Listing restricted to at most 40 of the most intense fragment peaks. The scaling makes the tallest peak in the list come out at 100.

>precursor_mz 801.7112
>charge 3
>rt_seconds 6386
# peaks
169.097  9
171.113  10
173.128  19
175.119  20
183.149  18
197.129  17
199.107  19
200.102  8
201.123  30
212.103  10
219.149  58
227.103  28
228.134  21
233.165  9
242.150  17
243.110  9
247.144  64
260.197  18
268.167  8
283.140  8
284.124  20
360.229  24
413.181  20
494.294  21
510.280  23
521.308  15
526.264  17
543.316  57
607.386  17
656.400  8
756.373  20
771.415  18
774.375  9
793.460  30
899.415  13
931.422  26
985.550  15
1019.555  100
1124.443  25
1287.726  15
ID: VFIMDNC(+57.02)EDLM(+15.99)PEWLTFVK 0.95
Mods: carbamidomethylation on C7 and oxidation on M11
Molecular formula: C109H163N23O32S3
Calculated monoisotopic mass: 2402.0997 Da
Mass error: +5.0 ppm
Share of listed intensity explained: 53%
Backbone bonds with an ion: 9 of 18
Observed mass: 2402.112 Da
Order not fixed by the main ion series: V1-F2, M4-D5, N6-D9, L10-M11, P12-E13, F17-K19
Annotated peaks: {"y3^2+": 197.129, "internal PE-CO": 199.107, "a2": 219.149, "internal PE": 227.103, "b2": 247.144, "b3": 360.229, "internal PEW": 413.181, "y4": 494.294, "y8^2+": 510.280, "internal PEWL": 526.264, "y5": 607.386, "y6": 793.460, "y14^2+": 899.415, "y8": 1019.555, "b9": 1124.443}

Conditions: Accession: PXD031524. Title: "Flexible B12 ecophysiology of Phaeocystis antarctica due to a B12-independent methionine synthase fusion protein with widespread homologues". Sample source (organism): Phaeocystis antarctica. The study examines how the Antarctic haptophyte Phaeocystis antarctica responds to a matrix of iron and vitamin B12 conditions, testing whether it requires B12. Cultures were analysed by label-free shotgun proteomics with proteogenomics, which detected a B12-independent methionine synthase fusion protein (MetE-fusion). The protease used was trypsin. Instrument for these spectra: Q Exactive.